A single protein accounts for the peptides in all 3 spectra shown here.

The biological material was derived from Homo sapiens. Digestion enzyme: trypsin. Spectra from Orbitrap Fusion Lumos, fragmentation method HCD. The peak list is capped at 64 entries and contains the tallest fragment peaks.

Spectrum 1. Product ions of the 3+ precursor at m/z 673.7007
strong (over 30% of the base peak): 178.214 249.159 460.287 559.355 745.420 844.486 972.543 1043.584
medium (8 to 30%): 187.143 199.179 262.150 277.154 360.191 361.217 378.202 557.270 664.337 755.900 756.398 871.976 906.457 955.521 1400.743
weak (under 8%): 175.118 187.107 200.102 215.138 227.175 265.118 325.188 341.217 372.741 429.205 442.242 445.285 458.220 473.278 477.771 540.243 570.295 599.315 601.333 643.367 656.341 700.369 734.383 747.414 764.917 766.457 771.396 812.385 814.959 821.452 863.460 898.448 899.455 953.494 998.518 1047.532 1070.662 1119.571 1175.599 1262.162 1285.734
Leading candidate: LYTLQDK(+114.04)AQVADVVVSR - 99%
Fragment matches:
175.118,y1
187.107,int(VS)
187.143,int(TL-CO)
200.102,int(AQ)
215.138,int(TL)
249.159,a2
262.150,y2
265.118,int(YT)
277.154,b2
360.191,b3-H2O
361.217,y3
378.202,b3
429.205,int(DK(+114.04)A)
442.242,int(K(+114.04)AQ)
458.220,int(TLQD)
460.287,y4
473.278,b4-H2O
477.771,y9-H2O++
557.270,int(QDK(+114.04)A)
559.355,y5
599.315,int(LQDK(+114.04))
601.333,b5-H2O
643.367,y11++
745.420,y7
755.900,y13-H2O++
756.398,y13-NH3++
764.917,y13++
771.396,b13-H2O++
821.452,y14++
844.486,y8
863.460,y15-NH3++
871.976,y15++
953.494,y16++
955.521,y9-NH3
972.543,y9
1043.584,y10
1047.532,b8
1175.599,b9
1285.734,y11
1400.743,y12

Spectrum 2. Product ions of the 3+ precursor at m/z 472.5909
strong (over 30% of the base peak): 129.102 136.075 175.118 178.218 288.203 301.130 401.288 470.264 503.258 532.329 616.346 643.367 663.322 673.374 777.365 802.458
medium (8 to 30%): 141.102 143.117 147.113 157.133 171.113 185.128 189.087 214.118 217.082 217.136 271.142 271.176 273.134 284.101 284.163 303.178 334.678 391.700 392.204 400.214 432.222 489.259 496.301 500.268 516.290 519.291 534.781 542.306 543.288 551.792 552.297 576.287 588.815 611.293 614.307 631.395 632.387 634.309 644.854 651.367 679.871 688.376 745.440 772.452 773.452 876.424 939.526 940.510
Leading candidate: AK(+114.04)YHGNVMLLR - 99%
Fragment matches:
136.075,imm Y
175.118,y1
271.142,int(GNV)
271.176,y2-NH3
288.203,y2
401.288,y3
470.264,y8++
532.329,y4
543.288,y9-NH3++
551.792,y9++
614.307,b4
631.395,y5
745.440,y6
802.458,y7
939.526,y8

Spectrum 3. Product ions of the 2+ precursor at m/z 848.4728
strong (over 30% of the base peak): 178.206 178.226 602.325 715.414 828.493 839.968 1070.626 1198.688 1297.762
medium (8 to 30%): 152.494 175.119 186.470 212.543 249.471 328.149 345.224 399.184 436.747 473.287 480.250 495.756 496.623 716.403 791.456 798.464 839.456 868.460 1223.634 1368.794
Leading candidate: TPEAVQK(+114.04)LLEQGLR - 99%
Fragment matches:
175.119,y1
328.149,b3
345.224,y3
399.184,b4
473.287,y4
480.250,b5-H2O
602.325,y5
715.414,y6
828.493,y7
839.456,prec-H2O++
839.968,prec-NH3++
868.460,b7
1070.626,y8
1198.688,y9
1297.762,y10
1368.794,y11

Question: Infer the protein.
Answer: Fatty acid synthase (FASN, P49327).